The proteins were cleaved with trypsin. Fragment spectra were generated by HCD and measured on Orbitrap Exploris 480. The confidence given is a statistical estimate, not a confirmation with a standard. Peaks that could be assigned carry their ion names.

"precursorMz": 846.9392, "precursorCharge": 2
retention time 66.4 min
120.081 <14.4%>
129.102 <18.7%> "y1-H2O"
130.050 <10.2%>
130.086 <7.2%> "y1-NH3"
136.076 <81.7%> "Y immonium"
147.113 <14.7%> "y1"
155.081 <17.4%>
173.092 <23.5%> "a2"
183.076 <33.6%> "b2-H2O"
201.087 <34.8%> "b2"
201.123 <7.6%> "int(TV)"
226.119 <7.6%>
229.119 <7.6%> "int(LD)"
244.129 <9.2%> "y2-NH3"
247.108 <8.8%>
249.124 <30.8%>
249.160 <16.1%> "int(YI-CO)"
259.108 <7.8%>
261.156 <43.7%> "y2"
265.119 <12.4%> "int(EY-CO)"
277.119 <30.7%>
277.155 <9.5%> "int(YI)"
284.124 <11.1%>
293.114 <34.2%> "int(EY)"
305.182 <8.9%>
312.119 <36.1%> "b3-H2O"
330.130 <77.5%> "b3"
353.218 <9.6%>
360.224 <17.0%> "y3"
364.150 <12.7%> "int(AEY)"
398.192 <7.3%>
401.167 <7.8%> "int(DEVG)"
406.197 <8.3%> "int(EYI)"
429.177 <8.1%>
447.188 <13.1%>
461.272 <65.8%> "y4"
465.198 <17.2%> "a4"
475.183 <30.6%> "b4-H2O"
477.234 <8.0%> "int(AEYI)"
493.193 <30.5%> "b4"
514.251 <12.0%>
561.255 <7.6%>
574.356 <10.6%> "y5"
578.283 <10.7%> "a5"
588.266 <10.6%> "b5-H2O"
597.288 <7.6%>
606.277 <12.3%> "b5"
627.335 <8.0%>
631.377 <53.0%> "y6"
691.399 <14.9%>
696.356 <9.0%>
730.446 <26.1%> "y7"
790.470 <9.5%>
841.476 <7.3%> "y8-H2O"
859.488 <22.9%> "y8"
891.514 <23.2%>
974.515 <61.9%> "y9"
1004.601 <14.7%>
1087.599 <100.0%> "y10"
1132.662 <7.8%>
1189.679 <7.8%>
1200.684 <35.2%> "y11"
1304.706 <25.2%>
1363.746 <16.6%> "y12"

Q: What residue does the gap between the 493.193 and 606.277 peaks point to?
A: A residue mass of 113.084, that of leucine or isoleucine (L/I), matches the observed gap of 113.084.

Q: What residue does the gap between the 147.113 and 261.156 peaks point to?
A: Here the gap is 114.043, a match for asparagine (N) with its residue mass of 114.043.

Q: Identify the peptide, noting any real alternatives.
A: EAEYILDEVGITVNK
How sure: very strong